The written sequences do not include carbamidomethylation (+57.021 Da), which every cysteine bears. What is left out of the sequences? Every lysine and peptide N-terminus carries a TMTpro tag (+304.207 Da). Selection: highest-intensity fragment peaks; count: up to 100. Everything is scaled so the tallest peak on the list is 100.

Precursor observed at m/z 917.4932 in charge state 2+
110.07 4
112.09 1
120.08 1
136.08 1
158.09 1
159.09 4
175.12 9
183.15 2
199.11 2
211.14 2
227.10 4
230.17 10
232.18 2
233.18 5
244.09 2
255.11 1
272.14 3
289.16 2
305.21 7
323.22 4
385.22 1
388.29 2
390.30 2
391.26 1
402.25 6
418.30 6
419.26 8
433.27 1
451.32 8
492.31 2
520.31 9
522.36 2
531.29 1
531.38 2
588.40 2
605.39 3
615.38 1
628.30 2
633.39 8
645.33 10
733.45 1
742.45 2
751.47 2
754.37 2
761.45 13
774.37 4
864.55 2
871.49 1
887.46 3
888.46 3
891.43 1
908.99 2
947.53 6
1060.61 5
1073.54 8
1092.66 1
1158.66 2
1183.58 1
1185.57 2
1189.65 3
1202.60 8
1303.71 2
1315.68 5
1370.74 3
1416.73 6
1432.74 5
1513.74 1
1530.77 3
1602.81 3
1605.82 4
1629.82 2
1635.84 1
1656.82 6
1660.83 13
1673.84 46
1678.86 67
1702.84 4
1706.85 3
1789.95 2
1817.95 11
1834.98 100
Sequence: NTIQWLENELNR
Estimated probability: 99%
Modified residues: only the fixed ones
Molecular formula: C74[13C]7H129N21[15N]2O25
Precursor mass error: +0.7 ppm
Explained intensity: 26%
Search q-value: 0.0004
Protein: Kinesin-like protein (KIF5B, A0A9F2R9D9)
Neutral mass: 1832.972 Da
Residues whose order the peaks leave open: none
Identified fragments:
  761.45 b4
  645.33 y5
  520.31 b2
  175.12 y1
  419.26 b1
  633.39 b3
  1073.54 y8
  305.21 whole tag
  402.25 y3
  947.53 b5
  1432.74 b9
  1060.61 b6
  774.37 y6
  159.09 immonium W
  272.14 y2-17
  1189.65 b7
  605.39 a3
  887.46 y7
  492.31 a2
  908.99 p-17^2+
  628.30 y5-17
  289.16 y2
  385.22 y3-17
  391.26 a1
  531.29 y4
  1183.58 y9-18
  158.09 y1-17
  733.45 a4
  112.09 immonium R-17
  615.38 b3-18

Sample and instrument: This sample is of Python bivittatus origin. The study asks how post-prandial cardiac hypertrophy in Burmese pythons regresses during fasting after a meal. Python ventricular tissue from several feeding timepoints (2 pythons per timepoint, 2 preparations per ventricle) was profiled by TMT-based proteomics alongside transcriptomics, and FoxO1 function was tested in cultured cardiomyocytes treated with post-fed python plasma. Conditions of this sample: material: heart ventricle tissue; mixed: pooled feeding timepoints (TMT multiplex). The digestion used trypsin. The instrument used was Q Exactive HF-X. Processing: isotope clusters collapsed and converted to charge 1; other peaks left as measured.